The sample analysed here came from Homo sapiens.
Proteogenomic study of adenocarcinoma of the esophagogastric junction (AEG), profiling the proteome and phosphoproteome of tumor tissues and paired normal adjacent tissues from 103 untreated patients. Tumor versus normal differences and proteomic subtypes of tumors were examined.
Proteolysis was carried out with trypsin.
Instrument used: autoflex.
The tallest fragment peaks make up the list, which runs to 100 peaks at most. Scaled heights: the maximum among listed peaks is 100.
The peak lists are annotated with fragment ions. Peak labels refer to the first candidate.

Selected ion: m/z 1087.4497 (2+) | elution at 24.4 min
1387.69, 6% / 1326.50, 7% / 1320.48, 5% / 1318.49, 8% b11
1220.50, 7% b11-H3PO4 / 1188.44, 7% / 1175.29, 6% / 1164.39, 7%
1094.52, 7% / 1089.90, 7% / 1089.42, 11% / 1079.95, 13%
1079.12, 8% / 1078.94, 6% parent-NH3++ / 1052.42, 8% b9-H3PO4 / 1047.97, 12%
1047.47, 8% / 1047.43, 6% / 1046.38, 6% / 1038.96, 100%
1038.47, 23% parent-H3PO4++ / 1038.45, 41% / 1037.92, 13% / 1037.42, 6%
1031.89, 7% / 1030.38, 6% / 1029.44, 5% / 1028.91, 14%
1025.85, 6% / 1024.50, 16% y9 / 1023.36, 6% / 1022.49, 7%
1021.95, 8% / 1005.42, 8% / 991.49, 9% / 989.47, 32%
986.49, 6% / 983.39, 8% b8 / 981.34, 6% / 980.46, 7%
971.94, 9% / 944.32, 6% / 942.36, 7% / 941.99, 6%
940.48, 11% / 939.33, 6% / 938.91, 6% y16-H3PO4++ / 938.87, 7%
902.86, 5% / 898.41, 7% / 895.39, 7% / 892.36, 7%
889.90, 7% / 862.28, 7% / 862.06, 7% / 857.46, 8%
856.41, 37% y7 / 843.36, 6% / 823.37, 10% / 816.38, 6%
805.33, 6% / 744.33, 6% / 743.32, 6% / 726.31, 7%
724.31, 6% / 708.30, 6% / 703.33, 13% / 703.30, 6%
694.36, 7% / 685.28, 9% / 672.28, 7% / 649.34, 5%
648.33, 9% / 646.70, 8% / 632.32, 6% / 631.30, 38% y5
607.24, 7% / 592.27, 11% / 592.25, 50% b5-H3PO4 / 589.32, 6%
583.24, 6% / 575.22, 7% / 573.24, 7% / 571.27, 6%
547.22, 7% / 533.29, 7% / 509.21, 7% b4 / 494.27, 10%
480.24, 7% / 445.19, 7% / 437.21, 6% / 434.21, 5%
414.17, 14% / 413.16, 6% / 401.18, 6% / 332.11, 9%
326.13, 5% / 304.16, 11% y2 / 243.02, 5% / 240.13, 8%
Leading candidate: AKT(ph)QT(ph)PPVS(ph)PAPQPTEER (80%); or something else (20%)